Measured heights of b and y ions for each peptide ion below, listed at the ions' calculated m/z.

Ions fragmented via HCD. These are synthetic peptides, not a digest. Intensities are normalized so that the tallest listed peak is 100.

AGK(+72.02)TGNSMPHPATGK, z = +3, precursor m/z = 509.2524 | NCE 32
129.066 (20) b2
147.113 (46) y1
204.134 (9) y2
237.140 (10) y5^2+
301.151 (5) b6^2+
305.182 (9) y3
305.669 (1) y6^2+
329.182 (59) b3
354.195 (17) y7^2+
419.716 (1) y8^2+
430.230 (8) b4
458.713 (7) b9^2+
463.232 (12) y9^2+
473.272 (100) y5
520.253 (6) y10^2+
548.764 (23) y11^2+
575.769 (1) b11^2+
599.288 (38) y12^2+
610.331 (8) y6
707.383 (74) y7
727.856 (2) y14^2+
819.367 (20) b8
838.424 (3) y8
925.456 (12) y9
1039.499 (7) y10
1053.478 (2) b10
1096.520 (5) y11
1197.568 (1) y12

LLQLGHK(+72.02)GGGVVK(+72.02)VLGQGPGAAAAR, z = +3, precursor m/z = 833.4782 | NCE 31
175.119 (100) y1
227.175 (20) b2
246.156 (10) y2
307.174 (9) y7^2+
317.193 (17) y3
355.234 (4) b3
459.267 (2) y5
468.318 (1) b4
516.289 (16) y6
534.301 (1) y12^2+
613.342 (39) y7
616.362 (16) b12^2+
634.359 (1) y13^2+
670.363 (36) y8
716.420 (14) b13^2+
798.422 (35) y9
855.443 (59) y10
919.536 (1) b8
968.527 (37) y11
987.548 (6) y20^2+
1020.584 (1) b20^2+
1033.579 (7) b10
1067.596 (22) y12
1132.647 (15) b11
1162.658 (1) b24^2+
1231.716 (47) b12
1267.712 (4) y13
1530.900 (2) b14
1643.984 (1) b15

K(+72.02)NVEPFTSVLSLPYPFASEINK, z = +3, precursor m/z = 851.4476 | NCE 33
147.113 (7) y1
261.156 (6) y2
315.166 (10) b2
374.240 (4) y3
394.203 (4) b6^2+
414.235 (13) b3
444.727 (3) b7^2+
453.240 (10) y8^2+
503.282 (6) y4
543.277 (23) b4
583.298 (5) y10^2+
590.314 (7) y5
640.330 (11) b5
661.352 (9) y6
787.398 (7) b6
808.420 (6) y7
888.446 (13) b7
905.473 (67) y8
975.478 (19) b8
1068.536 (9) y9
1074.547 (9) b9
1165.589 (100) y10
1278.673 (5) y11
1365.705 (4) y12
1478.789 (4) y13

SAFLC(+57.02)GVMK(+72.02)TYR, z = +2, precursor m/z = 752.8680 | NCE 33
159.076 (14) b2
175.119 (15) y1
306.145 (66) b3
338.182 (9) y2
419.229 (9) b4
439.230 (15) y3
639.346 (17) y4
770.387 (51) y5
869.455 (14) y6
926.476 (100) y7

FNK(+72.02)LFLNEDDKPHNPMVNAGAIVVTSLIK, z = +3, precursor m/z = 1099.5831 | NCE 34
147.113 (9) y1
260.197 (9) y2
262.119 (13) b2
373.281 (3) y3
460.313 (6) y4
462.235 (100) b3
475.261 (5) b7^2+
561.361 (13) y5
575.319 (13) b4
660.429 (9) y6
722.387 (4) b5
759.497 (10) y7
872.582 (4) y8
931.022 (5) y18^2+
1000.640 (11) y10
1185.720 (11) y12
1213.084 (6) b21^2+
1231.639 (9) y23^2+
1361.715 (7) y25^2+
1418.257 (6) y26^2+
1512.882 (26) y15
1626.925 (5) y16
1861.036 (6) y18

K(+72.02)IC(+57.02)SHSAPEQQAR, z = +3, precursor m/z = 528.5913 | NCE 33
175.119 (9) y1
314.207 (10) b2
364.688 (27) y6^2+
374.215 (5) y3
502.273 (25) y4
512.252 (15) y9^2+
555.768 (4) y10^2+
631.316 (16) y5
728.369 (100) y6
799.406 (18) y7
886.438 (29) y8
1023.497 (4) y9

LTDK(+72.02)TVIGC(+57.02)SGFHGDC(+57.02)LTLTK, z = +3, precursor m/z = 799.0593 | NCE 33
147.113 (81) y1
215.139 (73) b2
248.160 (100) y2
330.166 (23) b3
361.245 (35) y3
462.292 (41) y4
530.282 (20) b4
631.330 (21) b5
730.398 (14) b6
907.455 (16) y8
1033.506 (18) y18^2+
1091.019 (17) y19^2+
1248.604 (22) y11